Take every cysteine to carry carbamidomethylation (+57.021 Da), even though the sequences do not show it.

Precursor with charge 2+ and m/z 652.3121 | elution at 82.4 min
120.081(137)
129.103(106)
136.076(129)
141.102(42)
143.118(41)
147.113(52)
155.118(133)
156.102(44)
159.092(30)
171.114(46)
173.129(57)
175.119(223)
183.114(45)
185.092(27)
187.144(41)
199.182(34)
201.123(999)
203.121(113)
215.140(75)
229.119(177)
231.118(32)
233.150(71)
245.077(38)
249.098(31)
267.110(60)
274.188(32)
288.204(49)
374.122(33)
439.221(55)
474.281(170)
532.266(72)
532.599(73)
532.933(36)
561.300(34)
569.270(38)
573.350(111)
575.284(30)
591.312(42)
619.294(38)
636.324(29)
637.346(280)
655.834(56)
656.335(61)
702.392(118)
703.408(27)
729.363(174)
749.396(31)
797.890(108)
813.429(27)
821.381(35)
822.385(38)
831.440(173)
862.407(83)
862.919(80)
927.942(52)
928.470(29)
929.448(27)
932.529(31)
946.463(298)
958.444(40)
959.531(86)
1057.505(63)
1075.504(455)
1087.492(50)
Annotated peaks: 175.12 = y1 | 288.20 = y2 | 474.28 = y3 | 573.35 = y4 | 702.39 = y5 | 831.44 = y6 | 946.46 = y7 | 1075.50 = y8 | 229.12 = b2 | 813.43 = y6-18 | 929.45 = y7-17 | 1057.51 = y8-18 | 201.12 = a2 | 245.08 = internal ED | 374.12 = internal EDE | 159.09 = immonium W
Candidate peptides:
  DIEDEEVWIR (99%)
Modifications: none
Chemical formula: C57H86N14O21
Precursor error: +0.3 ppm
Explained intensity: 49%
Observed mass: 1302.610 Da

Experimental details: Protease for the digest: trypsin. Data were collected on Q Exactive HF.